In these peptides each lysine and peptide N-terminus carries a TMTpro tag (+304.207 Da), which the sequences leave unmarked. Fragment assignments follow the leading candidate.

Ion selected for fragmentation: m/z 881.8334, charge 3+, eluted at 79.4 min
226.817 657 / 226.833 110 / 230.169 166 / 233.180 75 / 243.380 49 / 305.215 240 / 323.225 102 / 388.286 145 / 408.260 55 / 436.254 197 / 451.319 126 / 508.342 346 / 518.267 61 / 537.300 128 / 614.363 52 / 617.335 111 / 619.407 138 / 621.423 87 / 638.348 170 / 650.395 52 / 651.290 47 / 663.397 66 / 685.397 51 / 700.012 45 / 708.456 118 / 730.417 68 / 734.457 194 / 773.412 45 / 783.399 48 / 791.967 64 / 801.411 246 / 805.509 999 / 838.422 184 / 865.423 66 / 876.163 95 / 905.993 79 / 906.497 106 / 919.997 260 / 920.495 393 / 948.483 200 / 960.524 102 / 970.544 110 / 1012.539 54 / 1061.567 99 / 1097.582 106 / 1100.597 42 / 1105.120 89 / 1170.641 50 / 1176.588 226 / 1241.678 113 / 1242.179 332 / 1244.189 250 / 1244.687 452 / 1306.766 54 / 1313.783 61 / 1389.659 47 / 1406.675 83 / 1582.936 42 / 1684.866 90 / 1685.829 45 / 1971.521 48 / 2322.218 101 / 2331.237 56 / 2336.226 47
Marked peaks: y1 +K = 451.319, y2 +G = 508.342, y3 +L = 621.423, y4 +S = 708.456, y5 +P = 805.509, y6++ +K = 619.407, y8++ +TE = 734.457, y9 +D = 1582.936, y9++ = 791.967, b1 +M = 436.254, b2 +T = 537.300, b3 +T = 638.348, b4 +Y = 801.411, b5 +F = 948.483, b6 +L = 1061.567, b7 +D = 1176.588, b9 +TE = 1406.675, b10++ +K = 919.997, b4-H2O = 783.399, a1 = 408.260, a4 = 773.412, precursor-NH3+++ = 876.163, internal TEK = 663.397, tag ion = 305.215, b10++ iso1 = 920.495
Possible sequences:
#1 MTTYFLDTEKPSLGK, 99%
Modifications: only the fixed ones
Error: -1.0 ppm
Intensity explained: 51%
Bond coverage: 13 of 14

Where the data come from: The sample is from Bdellovibrio bacteriovorus HD100. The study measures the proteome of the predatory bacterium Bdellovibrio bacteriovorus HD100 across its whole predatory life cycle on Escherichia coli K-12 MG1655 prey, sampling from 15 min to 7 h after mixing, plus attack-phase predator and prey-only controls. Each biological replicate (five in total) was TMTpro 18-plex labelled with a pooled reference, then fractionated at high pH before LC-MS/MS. Conditions of this sample: strain: HD100 and K-12 MG1655; material: cell pellet; genotype: wild type; medium: Ca/HEPES buffer. Protease used: trypsin. The instrument in this experiment was Orbitrap Fusion Lumos.